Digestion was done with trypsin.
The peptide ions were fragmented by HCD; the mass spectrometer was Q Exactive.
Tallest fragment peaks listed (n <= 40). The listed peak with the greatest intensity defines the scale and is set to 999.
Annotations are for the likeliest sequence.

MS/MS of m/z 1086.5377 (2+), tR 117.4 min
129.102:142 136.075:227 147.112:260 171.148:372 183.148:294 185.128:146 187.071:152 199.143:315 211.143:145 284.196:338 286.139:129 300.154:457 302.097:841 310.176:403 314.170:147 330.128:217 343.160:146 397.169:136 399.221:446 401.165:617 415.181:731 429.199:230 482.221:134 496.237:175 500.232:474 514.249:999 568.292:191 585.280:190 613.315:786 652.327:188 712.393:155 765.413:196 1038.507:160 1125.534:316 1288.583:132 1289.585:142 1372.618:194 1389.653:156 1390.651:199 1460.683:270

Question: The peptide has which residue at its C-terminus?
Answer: It is lysine (K).

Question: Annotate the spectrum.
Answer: 147.112 [y1+], 310.176 [y2+], 652.327 [y5+], 765.413 [y6+], 1038.507 [y9+], 1125.534 [y10+], 1389.653 [y12+], 1460.683 [y13+], 199.143 [b2+], 314.170 [b3+], 429.199 [b4+], 500.232 [b5+], 613.315 [b6+], 712.393 [b7+], 129.102 [y1-H2O+], 1372.618 [y12-NH3+], 482.221 [b5-H2O+], 171.148 [a2+], 185.128 [AL internal], 187.071 [DA internal], 284.196 [ALV internal], 300.154 [DAL internal], 302.097 [DDA internal], 330.128 [VDD internal], 343.160 [IND internal], 399.221 [DALV internal], 401.165 [VDDA internal], 415.181 [DDAL internal], 136.075 [Imm-Y], 1390.651 [y12+ isotope]

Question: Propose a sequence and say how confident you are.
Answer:
* VVDDALVATYSSGEINDIYK (confidence 0.99)

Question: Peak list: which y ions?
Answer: y1, y2, y5, y6, y9, y10, y12 and y13.